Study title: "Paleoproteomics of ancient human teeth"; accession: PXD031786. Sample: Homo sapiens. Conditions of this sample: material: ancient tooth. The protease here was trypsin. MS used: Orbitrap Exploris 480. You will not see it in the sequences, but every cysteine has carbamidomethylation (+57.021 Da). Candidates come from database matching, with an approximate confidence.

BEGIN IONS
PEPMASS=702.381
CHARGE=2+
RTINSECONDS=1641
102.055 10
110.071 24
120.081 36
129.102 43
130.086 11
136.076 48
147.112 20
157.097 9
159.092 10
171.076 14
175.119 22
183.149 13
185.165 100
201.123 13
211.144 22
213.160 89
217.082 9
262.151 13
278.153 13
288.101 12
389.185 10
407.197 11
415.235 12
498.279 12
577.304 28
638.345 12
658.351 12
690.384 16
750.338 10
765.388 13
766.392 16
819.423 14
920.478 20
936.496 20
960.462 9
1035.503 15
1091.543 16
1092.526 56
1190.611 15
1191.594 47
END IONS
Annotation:
  147.112 y1 +K
  278.153 y2 +M
  407.197 y3 +E
  577.304 y5 +GI
  690.384 y6 +I
  819.423 y7 +E
  920.478 y8 +T
  1035.503 y9 +N(deam)
  1092.526 y10 +G
  1191.594 y11 +V
  213.160 b2 +LV
  129.102 y1-H2O
  130.086 y1-NH3
  389.185 y3-H2O
  185.165 a2
  157.097 int. VG
  217.082 int. N(deam)T
  102.055 imm(E)
Likeliest peptide: LVVGN(deam)TEIGIEMK
ID confidence: 0.90
Lower-ranked matches: none found
Calculated monoisotopic mass: 1402.7378 Da | Matched intensity: 58% | Backbone bonds with an ion: 10 of 12 | Protein match: Xanthine dehydrogenase/oxidase (XDH, P47989) | Protein's organism: Homo sapiens | Residues the ladder does not order: L1-V2, G9-I10